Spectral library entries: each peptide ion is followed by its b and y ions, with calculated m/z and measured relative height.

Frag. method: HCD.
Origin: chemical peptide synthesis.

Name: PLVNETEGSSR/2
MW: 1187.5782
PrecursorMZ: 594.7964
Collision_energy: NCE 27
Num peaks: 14
175.119 48 y1
211.144 981 b2
310.213 310 b3
406.204 160 y4
424.255 119 b4
535.247 147 y5
553.298 104 b5
636.295 358 y6
765.337 255 y7
783.388 70 b7
840.410 155 b8
879.380 913 y8
978.449 999 y9
1091.533 190 y10

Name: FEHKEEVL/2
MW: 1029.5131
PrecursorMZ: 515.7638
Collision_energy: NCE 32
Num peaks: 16
132.102 791 y1
231.170 264 y2
277.118 345 b2
336.161 97 b5^2
377.708 383 y6^2
400.682 368 b6^2
414.177 357 b3
442.230 313 y7^2
450.217 592 b7^2
542.272 174 b4
617.350 188 y5
671.315 304 b5
754.409 570 y6
800.357 999 b6
883.452 130 y7
899.426 352 b7

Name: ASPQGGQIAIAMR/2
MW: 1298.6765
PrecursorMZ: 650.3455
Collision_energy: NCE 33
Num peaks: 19
159.076 34 b2
175.119 94 y1
306.159 39 y2
377.197 164 y3
384.188 10 b4
441.209 7 b5
490.281 92 y4
498.231 7 b6
522.785 41 y10^2
561.318 235 y5
571.311 999 y11^2
614.827 28 y12^2
626.289 7 b7
674.402 130 y6
802.460 58 y7
859.482 150 y8
916.503 803 y9
1044.562 175 y10
1141.615 58 y11

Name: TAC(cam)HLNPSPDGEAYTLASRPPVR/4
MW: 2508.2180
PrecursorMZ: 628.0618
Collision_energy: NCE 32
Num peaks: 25
173.092 82 b2
175.119 53 y1
186.124 5 y3^2
349.158 38 b6^2
397.684 51 b7^2
441.200 59 b8^2
448.277 9 y8^2
468.293 53 y4
470.182 26 b4
498.801 25 y9^2
543.618 154 y15^3
572.629 10 y16^3
580.333 54 y10^2
583.266 59 b5
615.851 121 y11^2
640.272 12 b12^2
680.373 19 y12^2
697.309 290 b6
708.883 326 y13^2
766.397 172 y14^2
814.923 999 y15^2
858.439 34 y16^2
864.388 35 b16^2
881.393 48 b8
906.966 27 y17^2

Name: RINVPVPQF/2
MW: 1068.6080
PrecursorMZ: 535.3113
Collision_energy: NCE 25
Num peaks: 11
166.086 58 y1
290.682 30 b5^2
294.145 16 y2
340.216 10 b6^2
384.235 9 b3
388.742 18 b7^2
391.198 516 y3
483.304 91 b4
587.319 24 y5
679.425 999 b6
904.536 69 b8

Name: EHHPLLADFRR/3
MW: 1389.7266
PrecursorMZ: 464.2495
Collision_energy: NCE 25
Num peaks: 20
175.119 66 y1
239.648 534 y3^2
267.109 291 b2
297.161 6 y4^2
332.680 4 y5^2
389.222 17 y6^2
404.168 128 b3
445.764 25 y7^2
478.288 34 y3
494.290 999 y8^2
562.820 782 y9^2
593.315 7 y4
608.815 7 b10^2
664.353 13 y5
727.389 7 b6
777.437 11 y6
798.426 4 b7
890.521 6 y7
913.453 44 b8
987.573 5 y8

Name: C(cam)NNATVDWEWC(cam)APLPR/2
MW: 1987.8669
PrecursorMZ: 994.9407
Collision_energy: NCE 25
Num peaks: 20
272.172 216 y2
275.081 166 b2
389.124 173 b3
460.161 412 b4
482.309 371 y4
553.346 341 y5
561.209 84 b5
660.277 164 b6
713.376 320 y6
775.304 78 b7
857.904 52 y14^2
899.456 490 y7
961.383 57 b8
1028.498 395 y8
1090.426 68 b9
1214.578 477 y9
1329.604 999 y10
1428.673 379 y11
1529.721 464 y12
1600.758 94 y13

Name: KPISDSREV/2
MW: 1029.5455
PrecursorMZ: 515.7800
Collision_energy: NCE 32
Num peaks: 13
226.155 74 b2
339.239 64 b3
392.719 10 b7^2
403.230 6 y3
426.271 11 b4
451.733 342 y8^2
457.241 31 b8^2
490.262 318 y4
541.298 49 b5
605.289 57 y5
692.321 512 y6
805.405 377 y7
902.458 999 y8

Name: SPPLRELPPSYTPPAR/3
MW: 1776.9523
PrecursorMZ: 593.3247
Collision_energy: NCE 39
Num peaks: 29
175.119 381 y1
185.092 272 b2
220.634 138 y4^2
246.156 26 y2
282.145 86 b3
340.690 26 b6^2
343.209 239 y3
397.232 76 b7^2
440.262 999 y4
444.732 68 y8^2
445.758 73 b8^2
493.259 134 y9^2
494.285 20 b9^2
541.309 305 y5
551.330 88 b5
680.373 320 b6
692.373 43 y12^2
704.373 219 y6
748.915 20 y13^2
791.405 345 y7
793.457 491 b7
797.441 470 y14^2
888.457 518 y8
890.509 109 b8
985.510 169 y9
1074.594 67 b10
1098.594 27 y10
1227.637 19 y11
1237.658 16 b11

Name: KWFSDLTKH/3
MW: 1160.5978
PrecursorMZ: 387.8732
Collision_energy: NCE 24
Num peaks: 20
156.077 999 y1
193.113 98 y3^2
249.655 989 y4^2
284.172 150 y2
307.169 153 y5^2
315.182 56 b2
332.658 15 b5^2
350.685 108 y6^2
385.219 893 y3
424.219 604 y7^2
462.250 147 b3
498.303 250 y4
517.259 907 y8^2
549.282 70 b4
613.330 133 y5
664.309 670 b5
700.362 295 y6
777.393 49 b6
847.431 80 y7
878.441 39 b7

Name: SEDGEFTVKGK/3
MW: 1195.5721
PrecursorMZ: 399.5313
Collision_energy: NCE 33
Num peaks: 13
147.113 320 y1
204.134 741 y2
217.082 768 b2
266.676 105 y5^2
332.229 892 y3
340.211 327 y6^2
404.732 64 y7^2
431.298 613 y4
433.243 417 y8^2
490.756 378 y9^2
532.345 954 y5
679.414 999 y6
865.478 101 y8

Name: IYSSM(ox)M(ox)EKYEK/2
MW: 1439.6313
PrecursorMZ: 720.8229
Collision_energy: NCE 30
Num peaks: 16
147.113 375 y1
276.155 267 y2
277.155 719 b2
364.187 87 b3
439.219 240 y3
539.233 124 y8^2
567.314 101 y4
582.749 999 y9^2
583.249 630 b9^2
664.281 717 y10^2
990.427 81 y7
1077.459 352 y8
1164.491 794 y9
1165.490 708 b9
1294.533 115 b10
1327.554 96 y10